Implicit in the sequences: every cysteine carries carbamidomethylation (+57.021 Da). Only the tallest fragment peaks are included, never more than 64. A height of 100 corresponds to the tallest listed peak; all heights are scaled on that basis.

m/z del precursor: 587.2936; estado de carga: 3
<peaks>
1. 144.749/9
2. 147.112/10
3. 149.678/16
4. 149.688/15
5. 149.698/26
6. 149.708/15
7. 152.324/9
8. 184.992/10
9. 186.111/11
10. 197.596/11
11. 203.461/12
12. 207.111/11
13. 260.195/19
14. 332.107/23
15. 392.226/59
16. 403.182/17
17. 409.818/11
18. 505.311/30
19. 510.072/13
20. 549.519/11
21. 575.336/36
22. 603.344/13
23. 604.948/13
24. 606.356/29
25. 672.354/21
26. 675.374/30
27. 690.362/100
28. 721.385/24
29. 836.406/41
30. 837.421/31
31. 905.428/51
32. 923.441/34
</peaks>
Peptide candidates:
1. [Formyl]-IIHLTDDSFDTDVLK (confidence 90%)
PTMs: formylation on the N-terminus | Elemental formula: C78H122N18O28 | Calculated mass: 1758.8676 Da | Precursor error: -4.9 ppm | Intensity explained: 67% | Cleavages seen: 10 of 14 | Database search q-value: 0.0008
Peak labels: {"y1": 147.112, "y2": 260.195, "internal TDD": 332.107, "b3": 392.226, "b4": 505.311, "y5": 575.336, "b5": 606.356, "y6-H2O": 672.354, "y6": 690.362, "b6": 721.385, "b7": 836.406, "y7": 837.421, "b8-H2O": 905.428, "b8": 923.441}

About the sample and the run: Protein digestion was performed with trypsin. Instrument: Orbitrap Fusion Lumos (fragmentation by HCD).